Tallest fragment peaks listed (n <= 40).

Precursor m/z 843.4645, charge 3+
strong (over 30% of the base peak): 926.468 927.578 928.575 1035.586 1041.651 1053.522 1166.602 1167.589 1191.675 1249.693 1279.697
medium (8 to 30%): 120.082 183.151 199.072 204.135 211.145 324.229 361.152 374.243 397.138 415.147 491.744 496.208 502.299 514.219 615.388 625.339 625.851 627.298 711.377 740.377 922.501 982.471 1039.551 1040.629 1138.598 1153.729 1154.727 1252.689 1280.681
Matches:
  C[+39.9949]RDLVLGQGALIPLLSQLNEHAK, unlikely, 35%
Marked peaks: internal IP-CO at 183.151, b3-H2O++ at 199.072, internal IP at 211.145, internal LIP at 324.229, b3+ at 415.147, b9++ at 491.744, y11++ at 625.339, b5+ at 627.298, y6+ at 711.377, b6+ at 740.377, y8+ at 926.468, b9+ at 982.471, y9+ at 1039.551, b10+ at 1053.522, b11+ at 1166.602, y11+ at 1249.693, b12+ at 1279.697

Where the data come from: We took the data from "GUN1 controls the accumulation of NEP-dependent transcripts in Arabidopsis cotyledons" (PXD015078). Material from Arabidopsis thaliana was analysed. Recorded for this sample: strain: Col-0; genotype: wild type; material: seedlings (cotyledons); treatment: none (no lincomycin); time: 6 days after sowing; extract: soluble protein fraction. The sample was digested using trypsin. The mass spectrometer was Q Exactive.